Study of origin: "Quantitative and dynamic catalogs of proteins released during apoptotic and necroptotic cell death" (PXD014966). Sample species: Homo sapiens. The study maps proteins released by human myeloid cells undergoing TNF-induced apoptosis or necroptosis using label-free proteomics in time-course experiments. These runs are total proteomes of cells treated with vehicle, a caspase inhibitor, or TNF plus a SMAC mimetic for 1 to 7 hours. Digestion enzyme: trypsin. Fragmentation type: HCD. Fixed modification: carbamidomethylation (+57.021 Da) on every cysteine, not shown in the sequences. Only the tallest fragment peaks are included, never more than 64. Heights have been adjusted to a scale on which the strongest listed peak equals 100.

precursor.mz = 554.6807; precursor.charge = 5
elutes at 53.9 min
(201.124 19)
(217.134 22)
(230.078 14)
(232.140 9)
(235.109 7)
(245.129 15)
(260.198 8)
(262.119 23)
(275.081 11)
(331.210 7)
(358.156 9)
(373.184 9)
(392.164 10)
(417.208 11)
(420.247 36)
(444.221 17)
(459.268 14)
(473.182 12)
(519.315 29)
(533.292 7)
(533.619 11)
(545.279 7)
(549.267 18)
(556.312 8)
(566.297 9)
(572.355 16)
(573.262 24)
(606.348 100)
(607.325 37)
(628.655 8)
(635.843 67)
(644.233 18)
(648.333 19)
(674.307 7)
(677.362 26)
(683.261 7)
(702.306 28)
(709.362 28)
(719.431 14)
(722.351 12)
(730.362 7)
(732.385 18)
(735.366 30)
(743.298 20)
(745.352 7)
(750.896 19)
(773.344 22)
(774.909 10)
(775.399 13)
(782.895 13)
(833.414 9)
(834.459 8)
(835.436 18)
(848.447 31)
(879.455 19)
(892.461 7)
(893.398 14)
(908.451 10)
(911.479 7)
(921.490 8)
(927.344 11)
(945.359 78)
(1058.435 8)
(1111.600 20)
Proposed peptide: RSEAEEAITSFN(+0.98)GHKPPGSSEPITVK (80%); other (20%)
Measured neutral mass: 2768.367 Da
Peak labels:
(201.124 19) "unknown"
(217.134 22) "unknown"
(230.078 14) "unknown"
(232.140 9) "unknown"
(235.109 7) "unknown"
(245.129 15) "unknown"
(260.198 8) "unknown"
(262.119 23) "unknown"
(275.081 11) "unknown"
(331.210 7) "unknown"
(358.156 9) "unknown"
(373.184 9) "b3"
(392.164 10) "unknown"
(417.208 11) "unknown"
(420.247 36) "unknown"
(444.221 17) "b4"
(459.268 14) "unknown"
(473.182 12) "unknown"
(519.315 29) "unknown"
(533.292 7) "unknown"
(533.619 11) "unknown"
(545.279 7) "unknown"
(549.267 18) "unknown"
(556.312 8) "y11++"
(566.297 9) "unknown"
(572.355 16) "unknown"
(573.262 24) "b5"
(606.348 100) "unknown"
(607.325 37) "unknown"
(628.655 8) "y18+++"
(635.843 67) "unknown"
(644.233 18) "unknown"
(648.333 19) "unknown"
(674.307 7) "unknown"
(677.362 26) "unknown"
(683.261 7) "unknown"
(702.306 28) "b6"
(709.362 28) "unknown"
(719.431 14) "unknown"
(722.351 12) "unknown"
(730.362 7) "unknown"
(732.385 18) "unknown"
(735.366 30) "unknown"
(743.298 20) "unknown"
(745.352 7) "a7"
(750.896 19) "unknown"
(773.344 22) "b7"
(774.909 10) "y15++"
(775.399 13) "unknown"
(782.895 13) "unknown"
(833.414 9) "unknown"
(834.459 8) "unknown"
(835.436 18) "unknown"
(848.447 31) "y16++"
(879.455 19) "unknown"
(892.461 7) "unknown"
(893.398 14) "unknown"
(908.451 10) "unknown"
(911.479 7) "unknown"
(921.490 8) "unknown"
(927.344 11) "unknown"
(945.359 78) "unknown"
(1058.435 8) "unknown"
(1111.600 20) "y11"